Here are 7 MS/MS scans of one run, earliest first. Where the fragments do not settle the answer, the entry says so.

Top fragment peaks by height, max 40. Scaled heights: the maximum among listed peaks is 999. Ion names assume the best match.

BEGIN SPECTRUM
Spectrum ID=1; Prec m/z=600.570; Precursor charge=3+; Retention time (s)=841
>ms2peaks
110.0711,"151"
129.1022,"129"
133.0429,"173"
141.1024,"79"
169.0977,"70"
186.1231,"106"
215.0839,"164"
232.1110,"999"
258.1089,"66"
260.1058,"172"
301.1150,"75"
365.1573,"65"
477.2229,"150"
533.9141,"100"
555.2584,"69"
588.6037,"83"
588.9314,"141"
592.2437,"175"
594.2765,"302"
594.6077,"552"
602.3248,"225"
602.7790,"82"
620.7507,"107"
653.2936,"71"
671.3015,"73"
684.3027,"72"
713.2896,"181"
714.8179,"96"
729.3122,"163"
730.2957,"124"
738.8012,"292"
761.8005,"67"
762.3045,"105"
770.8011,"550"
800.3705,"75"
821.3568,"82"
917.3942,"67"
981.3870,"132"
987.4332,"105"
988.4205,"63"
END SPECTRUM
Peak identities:
110.0711 → immonium H
129.1022 → y1-H2O
133.0429 → a1
186.1231 → y2-H2O
232.1110 → a2
260.1058 → b2
301.1150 → N[Deamidated]GQ internal
555.2584 → y5
620.7507 → y10^2
684.3027 → y6
713.2896 → y12^2
738.8012 → y13-CH4SO^2
761.8005 → y13-H2O^2
762.3045 → y13-H2O^2 iso1
770.8011 → y13^2
821.3568 → y7
917.3942 → y8-CH4SO
981.3870 → y8
First choice: C[Carbamidomethyl]VN[Deamidated]GQC[Carbamidomethyl]VC[Carbamidomethyl]HEGFM[Oxidation]GK
ID confidence: very strong, 99%

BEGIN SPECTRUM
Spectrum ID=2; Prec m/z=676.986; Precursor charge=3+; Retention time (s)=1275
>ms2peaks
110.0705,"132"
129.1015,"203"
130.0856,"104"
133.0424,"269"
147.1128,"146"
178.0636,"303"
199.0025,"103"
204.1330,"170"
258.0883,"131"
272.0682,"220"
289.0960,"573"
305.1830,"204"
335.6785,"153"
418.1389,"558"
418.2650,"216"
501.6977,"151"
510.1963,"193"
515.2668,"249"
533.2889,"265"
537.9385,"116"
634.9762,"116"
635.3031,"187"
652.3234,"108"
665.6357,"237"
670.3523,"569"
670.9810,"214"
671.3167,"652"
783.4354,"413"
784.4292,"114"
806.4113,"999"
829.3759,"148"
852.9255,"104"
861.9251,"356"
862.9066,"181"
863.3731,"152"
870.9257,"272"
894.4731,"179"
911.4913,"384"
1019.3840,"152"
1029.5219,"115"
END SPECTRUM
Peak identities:
110.0705 → immonium H
129.1015 → y1-H2O
130.0856 → y1-NH3
133.0424 → a1
147.1128 → y1
204.1330 → y2
258.0883 → PC[Carbamidomethyl] internal
272.0682 → b2-NH3
289.0960 → b2
305.1830 → y3
335.6785 → y6^2
418.1389 → b3
418.2650 → y4
510.1963 → b8^2
533.2889 → y5
537.9385 → y14^3
670.3523 → y6
670.9810 → parent-H2O^3
671.3167 → parent-NH3^3
783.4354 → y7
806.4113 → y14^2
861.9251 → y15-H2O^2
870.9257 → y15^2
894.4731 → y8-NH3
911.4913 → y8
1019.3840 → b8
First choice: C[Carbamidomethyl]QEPC[Carbamidomethyl]KDTVQIHDITGK
ID confidence: very strong, 99%

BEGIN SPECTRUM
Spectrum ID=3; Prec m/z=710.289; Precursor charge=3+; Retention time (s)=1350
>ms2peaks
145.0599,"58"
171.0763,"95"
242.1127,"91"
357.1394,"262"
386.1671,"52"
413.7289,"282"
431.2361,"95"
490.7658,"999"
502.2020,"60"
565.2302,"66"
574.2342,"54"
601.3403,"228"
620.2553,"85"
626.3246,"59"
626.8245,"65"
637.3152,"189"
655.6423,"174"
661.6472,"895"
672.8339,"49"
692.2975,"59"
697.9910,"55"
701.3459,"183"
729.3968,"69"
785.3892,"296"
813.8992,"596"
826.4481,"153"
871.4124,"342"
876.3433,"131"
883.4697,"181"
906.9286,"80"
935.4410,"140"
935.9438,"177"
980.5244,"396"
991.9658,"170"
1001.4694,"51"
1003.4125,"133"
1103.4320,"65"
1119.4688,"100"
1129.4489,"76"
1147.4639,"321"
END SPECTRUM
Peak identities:
620.2553 → y5
1001.4694 → y9
First choice: LC[Carbamidomethyl]QC[Carbamidomethyl]SDNIDPNAVGNC[Carbamidomethyl]NR with a sodium ion in place of a proton (+21.982 Da); the site is not settled
ID confidence: weak, 40%

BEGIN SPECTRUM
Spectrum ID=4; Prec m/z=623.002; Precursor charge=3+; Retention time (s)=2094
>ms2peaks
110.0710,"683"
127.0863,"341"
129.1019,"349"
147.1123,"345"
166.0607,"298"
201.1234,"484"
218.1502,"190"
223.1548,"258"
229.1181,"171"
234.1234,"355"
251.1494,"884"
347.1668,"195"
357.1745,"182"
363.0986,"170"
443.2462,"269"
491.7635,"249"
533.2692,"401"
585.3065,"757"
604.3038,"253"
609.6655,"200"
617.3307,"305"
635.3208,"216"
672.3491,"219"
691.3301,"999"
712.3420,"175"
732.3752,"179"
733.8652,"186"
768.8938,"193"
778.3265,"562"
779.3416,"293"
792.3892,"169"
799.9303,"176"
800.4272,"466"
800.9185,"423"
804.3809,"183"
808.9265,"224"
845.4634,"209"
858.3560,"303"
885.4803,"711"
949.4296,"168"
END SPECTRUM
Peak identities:
110.0710 → immonium H
129.1019 → y1-H2O
147.1123 → y1
201.1234 → y2-NH3
218.1502 → y2
223.1548 → a2
251.1494 → b2
443.2462 → y8^2
491.7635 → b8^2
585.3065 → y15^3
617.3307 → parent-NH3^3
635.3208 → b5
672.3491 → y12-NH3^2
732.3752 → b6
768.8938 → b13^2
799.9303 → y14-H2O^2
800.4272 → y14-NH3^2
808.9265 → y14^2
845.4634 → b7
885.4803 → y8
First choice: LHQQQPLHPEWAALAK
ID confidence: very strong, 99%

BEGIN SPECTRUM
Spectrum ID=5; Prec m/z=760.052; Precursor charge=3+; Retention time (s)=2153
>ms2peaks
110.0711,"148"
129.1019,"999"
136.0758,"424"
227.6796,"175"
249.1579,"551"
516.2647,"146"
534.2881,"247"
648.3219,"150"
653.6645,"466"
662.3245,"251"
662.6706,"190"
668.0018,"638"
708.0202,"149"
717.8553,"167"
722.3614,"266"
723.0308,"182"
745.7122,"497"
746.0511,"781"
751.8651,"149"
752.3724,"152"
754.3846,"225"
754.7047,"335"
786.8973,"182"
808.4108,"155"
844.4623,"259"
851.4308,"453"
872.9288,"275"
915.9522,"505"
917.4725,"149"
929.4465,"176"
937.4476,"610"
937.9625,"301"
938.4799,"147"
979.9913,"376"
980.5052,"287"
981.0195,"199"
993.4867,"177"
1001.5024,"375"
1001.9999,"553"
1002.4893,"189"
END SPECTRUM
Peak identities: no ion series assigned
First choice: not identified

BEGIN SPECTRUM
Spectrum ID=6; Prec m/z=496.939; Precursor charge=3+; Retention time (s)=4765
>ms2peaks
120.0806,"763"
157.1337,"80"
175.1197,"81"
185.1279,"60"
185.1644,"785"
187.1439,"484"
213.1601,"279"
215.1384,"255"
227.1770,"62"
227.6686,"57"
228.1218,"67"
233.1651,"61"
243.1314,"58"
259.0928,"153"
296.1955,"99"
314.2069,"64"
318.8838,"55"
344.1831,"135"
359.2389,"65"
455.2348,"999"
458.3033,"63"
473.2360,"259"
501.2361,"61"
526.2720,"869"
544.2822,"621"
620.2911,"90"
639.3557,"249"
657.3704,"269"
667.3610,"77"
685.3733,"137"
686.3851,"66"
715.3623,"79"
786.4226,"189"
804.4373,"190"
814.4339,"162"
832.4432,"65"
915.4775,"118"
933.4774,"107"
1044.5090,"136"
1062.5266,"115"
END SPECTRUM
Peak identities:
120.0806 → immonium F
157.1337 → LA-CO internal
175.1197 → y1
185.1279 → LA internal
185.1644 → a2
187.1439 → TL-CO internal
213.1601 → b2
215.1384 → TL internal
228.1218 → y4-H2O^2
259.0928 → EE internal
296.1955 → b3-H2O
314.2069 → b3
344.1831 → TLE internal
455.2348 → y4-H2O
526.2720 → y5-H2O
544.2822 → y5
639.3557 → y6-H2O
657.3704 → y6
667.3610 → b6-H2O
685.3733 → b6
786.4226 → y7-H2O
804.4373 → y7
814.4339 → b7-H2O
832.4432 → b7
915.4775 → y8-H2O
933.4774 → y8
1044.5090 → y9-H2O
1062.5266 → y9
First choice: LVTLEEFLAST[Dehydrated]QR
ID confidence: weak, 55%
Runners-up: LVTLEEFLAS[Dehydrated]TQR (very weak, 35%)
Same sequence; the site is what is uncertain.

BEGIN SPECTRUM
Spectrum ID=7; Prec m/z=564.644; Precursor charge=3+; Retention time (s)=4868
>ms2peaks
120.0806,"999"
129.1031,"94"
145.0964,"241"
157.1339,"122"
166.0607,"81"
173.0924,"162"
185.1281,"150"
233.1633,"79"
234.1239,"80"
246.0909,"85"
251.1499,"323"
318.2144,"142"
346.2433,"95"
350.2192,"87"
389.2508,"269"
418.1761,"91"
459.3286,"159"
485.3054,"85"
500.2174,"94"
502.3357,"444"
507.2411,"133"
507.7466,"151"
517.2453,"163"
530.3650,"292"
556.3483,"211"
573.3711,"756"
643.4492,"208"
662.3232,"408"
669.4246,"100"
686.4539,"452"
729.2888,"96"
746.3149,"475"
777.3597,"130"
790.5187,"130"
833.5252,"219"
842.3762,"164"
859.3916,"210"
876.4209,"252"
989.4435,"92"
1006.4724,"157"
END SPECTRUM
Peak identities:
120.0806 → immonium F
129.1031 → y1-H2O
145.0964 → a2
157.1339 → LA-CO internal
173.0924 → b2
185.1281 → LA internal
246.0909 → MN internal
318.2144 → y2
389.2508 → y3
418.1761 → b4
485.3054 → y4-NH3
500.2174 → b5-NH3
502.3357 → y4
517.2453 → b5
556.3483 → y5-NH3
573.3711 → y5
669.4246 → y6-NH3
686.4539 → y6
729.2888 → b7-NH3
746.3149 → b7
833.5252 → y7
842.3762 → b8-NH3
859.3916 → b8
989.4435 → b9-NH3
1006.4724 → b9
First choice: TAMNVNDLFLAIAK[Carbamyl]K
ID confidence: strong, 90%

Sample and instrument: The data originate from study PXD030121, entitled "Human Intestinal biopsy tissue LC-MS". The sample originates from Homo sapiens. Sample details: material: colon biopsy tissue; clinical group: severe ulcerative colitis; treatment: none (no infliximab history). Enzymatic digestion was performed using trypsin. Instrument: Orbitrap Exploris 480 (fragmentation by HCD).